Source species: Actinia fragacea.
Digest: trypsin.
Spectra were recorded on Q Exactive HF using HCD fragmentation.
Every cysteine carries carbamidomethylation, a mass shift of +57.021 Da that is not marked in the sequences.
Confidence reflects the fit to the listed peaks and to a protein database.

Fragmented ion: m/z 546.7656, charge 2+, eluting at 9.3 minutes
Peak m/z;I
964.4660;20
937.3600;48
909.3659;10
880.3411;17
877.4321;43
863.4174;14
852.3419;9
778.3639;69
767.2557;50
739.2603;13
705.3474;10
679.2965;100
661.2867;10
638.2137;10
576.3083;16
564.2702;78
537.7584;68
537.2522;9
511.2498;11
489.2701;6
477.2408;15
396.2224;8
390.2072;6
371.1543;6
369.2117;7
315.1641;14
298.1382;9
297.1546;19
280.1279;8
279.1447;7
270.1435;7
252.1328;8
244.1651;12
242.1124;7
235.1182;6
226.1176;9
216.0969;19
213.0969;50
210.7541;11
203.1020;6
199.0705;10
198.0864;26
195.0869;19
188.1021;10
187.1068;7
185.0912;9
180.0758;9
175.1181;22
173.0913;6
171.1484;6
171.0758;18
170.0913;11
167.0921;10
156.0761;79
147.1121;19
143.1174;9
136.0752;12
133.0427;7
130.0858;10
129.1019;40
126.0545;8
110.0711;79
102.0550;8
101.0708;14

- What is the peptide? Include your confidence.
  QSVVDSSSQR (prob. 99%)

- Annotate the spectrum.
  - 101.0708: a1
- 175.1181: y1
- 187.1068: internal SV
- 188.1021: a2
- 198.0864: b2-H2O
- 199.0705: b2-NH3
- 216.0969: b2
- 297.1546: b3-H2O
- 298.1382: b3-NH3
- 315.1641: b3
- 390.2072: y3
- 396.2224: b4-H2O
- 477.2408: y4
- 511.2498: b5-H2O
- 537.7584: prec-H2O++
- 564.2702: y5
- 661.2867: y6-H2O
- 679.2965: y6
- 778.3639: y7
- 877.4321: y8
- 964.4660: y9

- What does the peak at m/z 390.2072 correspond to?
  What appears at m/z 390.2072 is y3, namely the last 3 residues (SQR), charge 1+.

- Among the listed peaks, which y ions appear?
  y1, y3, y4, y5, y6, y7, y8 and y9.

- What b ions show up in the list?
  b2 and b3.